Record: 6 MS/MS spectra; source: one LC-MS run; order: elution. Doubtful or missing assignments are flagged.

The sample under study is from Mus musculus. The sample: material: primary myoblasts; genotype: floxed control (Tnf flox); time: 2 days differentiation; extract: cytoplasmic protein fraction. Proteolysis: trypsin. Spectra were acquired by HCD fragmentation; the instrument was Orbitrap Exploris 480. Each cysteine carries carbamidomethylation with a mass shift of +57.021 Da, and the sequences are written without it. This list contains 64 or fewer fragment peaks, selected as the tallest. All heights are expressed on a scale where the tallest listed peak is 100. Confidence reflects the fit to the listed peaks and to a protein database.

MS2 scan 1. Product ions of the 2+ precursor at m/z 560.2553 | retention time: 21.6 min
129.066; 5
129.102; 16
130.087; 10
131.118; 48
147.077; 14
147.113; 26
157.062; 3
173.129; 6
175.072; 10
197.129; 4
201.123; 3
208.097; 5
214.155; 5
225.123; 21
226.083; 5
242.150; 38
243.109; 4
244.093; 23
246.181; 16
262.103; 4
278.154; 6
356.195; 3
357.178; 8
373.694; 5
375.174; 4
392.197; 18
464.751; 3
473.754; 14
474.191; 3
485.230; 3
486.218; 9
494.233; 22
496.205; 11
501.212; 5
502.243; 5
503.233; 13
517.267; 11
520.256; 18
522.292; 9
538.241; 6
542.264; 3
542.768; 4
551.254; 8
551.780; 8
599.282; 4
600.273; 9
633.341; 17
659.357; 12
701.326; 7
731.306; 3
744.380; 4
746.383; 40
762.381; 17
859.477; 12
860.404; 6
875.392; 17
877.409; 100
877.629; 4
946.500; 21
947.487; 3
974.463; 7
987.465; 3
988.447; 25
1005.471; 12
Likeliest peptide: QLTCPEEDK
Match confidence: 0.35
Competing matches: something else (0.65)
Annotation:
147.113 → y1
242.150 → b2
503.233 → b4
600.273 → b5
129.102 → y1-H2O
130.087 → y1-NH3
225.123 → b2-NH3
214.155 → a2
551.254 → p-H2O(2+)

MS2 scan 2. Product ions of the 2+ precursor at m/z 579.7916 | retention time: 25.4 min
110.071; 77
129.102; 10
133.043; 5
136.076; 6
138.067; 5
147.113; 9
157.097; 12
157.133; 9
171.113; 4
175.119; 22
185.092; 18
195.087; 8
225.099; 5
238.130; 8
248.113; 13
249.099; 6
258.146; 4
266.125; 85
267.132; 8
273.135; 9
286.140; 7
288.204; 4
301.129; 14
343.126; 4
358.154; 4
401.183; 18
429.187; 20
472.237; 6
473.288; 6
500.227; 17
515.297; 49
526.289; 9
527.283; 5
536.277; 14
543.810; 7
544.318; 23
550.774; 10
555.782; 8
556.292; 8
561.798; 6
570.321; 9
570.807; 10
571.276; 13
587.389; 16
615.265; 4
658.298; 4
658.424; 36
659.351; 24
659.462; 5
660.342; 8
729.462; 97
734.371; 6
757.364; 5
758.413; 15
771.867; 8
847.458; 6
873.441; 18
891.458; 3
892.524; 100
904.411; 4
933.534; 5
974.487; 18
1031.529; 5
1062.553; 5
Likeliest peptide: not identified
A peptide near this m/z would explain some peaks: AGHYAASVIIR (2+, m/z 579.33): y1 175.119, b3 266.125, y2 288.204, b4 429.187, b5 500.227, y5 587.389, b7 658.298, y6 658.424, y7 729.462, b8 757.364, y8 892.524

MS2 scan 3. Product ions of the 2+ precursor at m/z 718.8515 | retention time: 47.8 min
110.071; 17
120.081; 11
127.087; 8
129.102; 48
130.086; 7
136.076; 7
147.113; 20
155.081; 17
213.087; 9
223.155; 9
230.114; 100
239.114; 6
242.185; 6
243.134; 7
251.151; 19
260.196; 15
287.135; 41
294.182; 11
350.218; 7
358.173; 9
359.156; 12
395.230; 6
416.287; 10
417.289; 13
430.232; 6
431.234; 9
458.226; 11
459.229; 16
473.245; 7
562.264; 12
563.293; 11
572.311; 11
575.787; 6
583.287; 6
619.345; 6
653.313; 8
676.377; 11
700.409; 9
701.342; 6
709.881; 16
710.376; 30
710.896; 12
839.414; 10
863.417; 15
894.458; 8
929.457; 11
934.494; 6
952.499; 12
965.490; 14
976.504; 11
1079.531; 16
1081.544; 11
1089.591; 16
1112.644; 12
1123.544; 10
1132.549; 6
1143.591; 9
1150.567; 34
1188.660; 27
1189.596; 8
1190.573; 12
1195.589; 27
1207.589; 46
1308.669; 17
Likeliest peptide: not identified
A peptide near this m/z would explain some peaks: KLNELESDLTFK (2+, m/z 718.89): y1 147.113, b2 242.185, y2 294.182, y3 395.230, y6 710.376, y7 839.414, b8 929.457, y8 952.499, y9 1081.544, b10 1143.591, y10 1195.589, y11 1308.669

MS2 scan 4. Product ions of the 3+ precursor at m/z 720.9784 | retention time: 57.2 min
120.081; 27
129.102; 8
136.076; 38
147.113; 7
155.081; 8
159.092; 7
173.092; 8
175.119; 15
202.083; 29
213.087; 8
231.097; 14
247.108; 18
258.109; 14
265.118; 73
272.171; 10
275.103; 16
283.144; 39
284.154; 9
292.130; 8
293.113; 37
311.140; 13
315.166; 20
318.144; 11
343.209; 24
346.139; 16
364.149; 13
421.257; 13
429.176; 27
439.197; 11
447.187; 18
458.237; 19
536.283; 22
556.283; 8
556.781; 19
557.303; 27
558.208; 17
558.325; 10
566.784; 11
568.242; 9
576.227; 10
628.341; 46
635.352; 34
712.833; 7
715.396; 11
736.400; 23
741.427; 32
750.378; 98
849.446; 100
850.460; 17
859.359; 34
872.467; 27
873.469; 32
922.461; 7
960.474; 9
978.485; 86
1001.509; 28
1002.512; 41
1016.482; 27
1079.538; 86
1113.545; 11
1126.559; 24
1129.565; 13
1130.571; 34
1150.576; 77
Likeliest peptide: no reliable match
A peptide near this m/z would explain some peaks: FYQEMLAVDAPR (2+, m/z 720.36): y1 175.119, y2 272.171, b2 311.140, y3 343.209, b3 439.197, y4 458.237, y5 557.303, b4 568.242, y6 628.341, y7 741.427, y8 872.467, y9 1001.509, y10 1129.565

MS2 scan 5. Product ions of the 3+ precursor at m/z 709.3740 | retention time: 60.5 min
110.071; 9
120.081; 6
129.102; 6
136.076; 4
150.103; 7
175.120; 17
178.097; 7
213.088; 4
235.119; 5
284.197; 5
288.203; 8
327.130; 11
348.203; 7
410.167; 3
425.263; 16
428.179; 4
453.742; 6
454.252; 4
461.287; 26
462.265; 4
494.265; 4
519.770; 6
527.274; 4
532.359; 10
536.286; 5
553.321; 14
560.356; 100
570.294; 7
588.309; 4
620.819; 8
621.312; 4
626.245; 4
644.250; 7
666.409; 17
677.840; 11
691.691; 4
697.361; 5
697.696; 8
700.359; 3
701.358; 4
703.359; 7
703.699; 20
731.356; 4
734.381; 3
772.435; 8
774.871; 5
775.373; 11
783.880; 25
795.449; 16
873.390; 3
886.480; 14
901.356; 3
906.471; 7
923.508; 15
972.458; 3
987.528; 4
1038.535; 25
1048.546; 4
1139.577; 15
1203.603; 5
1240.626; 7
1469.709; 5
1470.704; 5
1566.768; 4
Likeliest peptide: unidentified

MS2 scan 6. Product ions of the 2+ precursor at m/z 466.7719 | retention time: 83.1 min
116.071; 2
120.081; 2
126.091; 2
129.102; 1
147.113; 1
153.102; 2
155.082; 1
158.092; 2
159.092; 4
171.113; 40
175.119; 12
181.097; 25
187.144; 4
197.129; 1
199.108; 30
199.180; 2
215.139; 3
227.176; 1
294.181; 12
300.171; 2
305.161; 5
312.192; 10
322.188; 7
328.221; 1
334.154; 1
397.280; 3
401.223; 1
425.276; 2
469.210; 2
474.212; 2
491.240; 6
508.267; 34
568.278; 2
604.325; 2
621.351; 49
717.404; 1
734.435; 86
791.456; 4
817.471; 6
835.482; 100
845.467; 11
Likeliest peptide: no reliable match